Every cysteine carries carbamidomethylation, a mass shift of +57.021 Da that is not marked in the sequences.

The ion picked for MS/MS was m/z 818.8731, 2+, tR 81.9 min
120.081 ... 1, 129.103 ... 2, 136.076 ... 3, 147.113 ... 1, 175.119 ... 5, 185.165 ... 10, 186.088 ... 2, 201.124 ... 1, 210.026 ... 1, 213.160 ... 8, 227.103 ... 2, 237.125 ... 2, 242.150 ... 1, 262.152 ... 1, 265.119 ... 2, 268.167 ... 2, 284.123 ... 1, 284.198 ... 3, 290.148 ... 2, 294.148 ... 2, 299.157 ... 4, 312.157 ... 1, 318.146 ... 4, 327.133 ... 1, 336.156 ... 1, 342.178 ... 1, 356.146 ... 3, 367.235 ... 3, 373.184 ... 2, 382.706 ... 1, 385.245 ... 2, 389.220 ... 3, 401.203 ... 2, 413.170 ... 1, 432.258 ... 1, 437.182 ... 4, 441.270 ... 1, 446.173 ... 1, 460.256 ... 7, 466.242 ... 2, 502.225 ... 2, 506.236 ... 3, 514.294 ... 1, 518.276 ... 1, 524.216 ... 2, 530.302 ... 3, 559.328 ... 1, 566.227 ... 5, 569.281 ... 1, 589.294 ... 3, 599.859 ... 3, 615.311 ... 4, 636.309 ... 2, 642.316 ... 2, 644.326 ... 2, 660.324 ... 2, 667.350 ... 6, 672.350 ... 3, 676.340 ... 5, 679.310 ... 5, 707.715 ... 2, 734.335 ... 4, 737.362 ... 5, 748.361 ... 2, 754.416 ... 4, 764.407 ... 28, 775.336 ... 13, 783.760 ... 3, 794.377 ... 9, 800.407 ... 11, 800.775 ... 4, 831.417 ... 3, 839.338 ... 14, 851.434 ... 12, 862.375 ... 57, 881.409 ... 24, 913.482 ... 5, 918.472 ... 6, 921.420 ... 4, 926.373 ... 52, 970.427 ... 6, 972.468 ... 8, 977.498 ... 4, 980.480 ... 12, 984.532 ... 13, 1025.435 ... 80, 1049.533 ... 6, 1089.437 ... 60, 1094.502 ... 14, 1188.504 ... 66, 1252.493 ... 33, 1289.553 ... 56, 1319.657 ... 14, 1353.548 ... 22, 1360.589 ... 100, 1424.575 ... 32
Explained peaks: 175.12 = y1+, 290.15 = y2+, 437.18 = y3+, 566.23 = y4+, 679.31 = y5+, 839.34 = y6+, 926.37 = y7+, 1089.44 = y8+, 1252.49 = y9+, 1353.55 = y10+, 1424.58 = y11+, 213.16 = b2+, 284.20 = b3+, 385.25 = b4+, 373.18 = y3-CH4SO+, 502.23 = y4-CH4SO+, 615.31 = y5-CH4SO+, 775.34 = y6-CH4SO+, 862.38 = y7-CH4SO+, 1025.44 = y8-CH4SO+, 1188.50 = y9-CH4SO+, 1289.55 = y10-CH4SO+, 1360.59 = y11-CH4SO+, 367.24 = b4-H2O+, 530.30 = b5-H2O+, 185.17 = a2+, 318.15 = internal ATY-H2O, 336.16 = internal ATY, 524.22 = internal YSCI, 136.08 = immonium Y
Rank 1: VIATYYSCIEM(ox)DR - very high, 99%
Elemental formula: C70H109N17O24S2
Precursor mass error: +2.7 ppm
Intensity explained: 69%
Backbone bonds with an ion: 11 of 12
Species: Toxoplasma gondii
Precursor neutral mass: 1635.732 Da

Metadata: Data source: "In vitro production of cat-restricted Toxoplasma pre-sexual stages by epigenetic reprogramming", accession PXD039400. Organisms in this study: Homo sapiens and Toxoplasma gondii RH. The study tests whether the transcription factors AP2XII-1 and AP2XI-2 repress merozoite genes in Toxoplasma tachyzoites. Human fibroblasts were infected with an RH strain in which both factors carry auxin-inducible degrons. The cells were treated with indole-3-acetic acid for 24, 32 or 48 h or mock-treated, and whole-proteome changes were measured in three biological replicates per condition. Recorded for this sample: strain: RH AP2XII-1 mAID / AP2XI-2 mAID; material: infected human foreskin fibroblast cells; genotype: AP2XII-1 and AP2XI-2 conditional double knockdown (auxin-inducible degron); treatment: indole-3-acetic acid (AP2 depletion); time: 48 h; medium: DMEM with 10% fetal bovine serum. Digest: trypsin. The measurements were made on Q Exactive HF.